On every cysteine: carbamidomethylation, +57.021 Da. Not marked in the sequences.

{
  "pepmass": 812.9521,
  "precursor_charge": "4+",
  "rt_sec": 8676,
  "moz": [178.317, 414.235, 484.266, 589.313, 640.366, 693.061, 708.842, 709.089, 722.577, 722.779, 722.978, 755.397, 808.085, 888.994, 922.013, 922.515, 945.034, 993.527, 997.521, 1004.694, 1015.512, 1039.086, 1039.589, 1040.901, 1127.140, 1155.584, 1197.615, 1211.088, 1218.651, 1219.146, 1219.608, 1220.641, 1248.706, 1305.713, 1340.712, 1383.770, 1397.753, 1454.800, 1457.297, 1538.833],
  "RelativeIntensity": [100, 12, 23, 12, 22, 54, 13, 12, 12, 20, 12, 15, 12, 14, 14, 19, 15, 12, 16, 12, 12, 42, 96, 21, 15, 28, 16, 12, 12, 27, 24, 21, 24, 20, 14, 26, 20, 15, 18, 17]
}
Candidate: RYFRDEISPIITPIGLDPTHPFPLLVNK 90%
Mods: none
Calculated monoisotopic mass: 3247.7758 Da
Precursor error: +1.1 ppm
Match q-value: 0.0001
Order not shown by the fragments: E6-I7, S8-I11, T12-L16, D17-P21, F22-P23, L24-K28
Annotation:
ion	m/z
c_21²⁺ iso1	1219.146
z_25²⁺	1383.770
c_3	484.266
c_4	640.366
z_24²⁺	1305.713
z_17²⁺ iso1	922.515
z_26²⁺	1457.297
z_27²⁺	1538.833
c_7	997.521
z_21²⁺	1127.140
c_5	755.397
c_16²⁺	945.034
c_23²⁺	1340.712
z_17²⁺	922.013
c_21²⁺	1218.651

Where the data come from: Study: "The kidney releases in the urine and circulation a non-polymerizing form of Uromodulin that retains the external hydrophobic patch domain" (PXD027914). Sample conditions: organism: Homo sapiens; method: Orbitrap Fusion Lumos, trypsin digest, EThcD. The enzyme used for digestion was trypsin. Ions fragmented via EThcD.